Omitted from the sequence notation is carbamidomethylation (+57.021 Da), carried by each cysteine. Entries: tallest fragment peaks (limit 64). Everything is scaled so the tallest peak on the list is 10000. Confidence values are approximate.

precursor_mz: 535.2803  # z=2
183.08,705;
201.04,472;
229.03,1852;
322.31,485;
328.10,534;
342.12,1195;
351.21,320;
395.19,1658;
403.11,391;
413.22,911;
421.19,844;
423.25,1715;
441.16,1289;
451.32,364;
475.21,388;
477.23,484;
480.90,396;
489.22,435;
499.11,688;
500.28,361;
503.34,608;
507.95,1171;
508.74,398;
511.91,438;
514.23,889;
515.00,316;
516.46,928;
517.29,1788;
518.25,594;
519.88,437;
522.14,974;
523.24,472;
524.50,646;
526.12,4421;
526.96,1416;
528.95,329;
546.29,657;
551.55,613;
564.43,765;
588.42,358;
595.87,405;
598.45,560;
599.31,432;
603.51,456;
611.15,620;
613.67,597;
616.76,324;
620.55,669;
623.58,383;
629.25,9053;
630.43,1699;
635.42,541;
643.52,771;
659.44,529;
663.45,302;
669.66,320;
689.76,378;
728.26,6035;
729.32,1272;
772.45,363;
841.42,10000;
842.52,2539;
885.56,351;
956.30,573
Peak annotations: y3 351.21; y4 514.23; y5 629.25; y6 728.26; y7 841.42; y7^2 421.19; b2 229.03; b3 342.12; b4 441.16; y5-18 611.15; b4-18 423.25; a2 201.04; a4 413.22; precursor-18^2 526.12; y5 13C 630.43; y6 13C 729.32; y7 13C 842.52
Call: LDLVS(fo)YFGK 90%
Monoisotopic mass: 1068.5492 Da
Residues whose order the peaks leave open: L1-D2, F7-K9

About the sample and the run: Species in the dataset: Mus musculus and Rattus norvegicus. Experimental condition: material: brain plasma membrane-enriched fraction; extract: solubilised in ComplexioLyte CL-91. Digestion enzyme: trypsin. Fragments were measured at unit resolution, so match them within 0.5 m/z.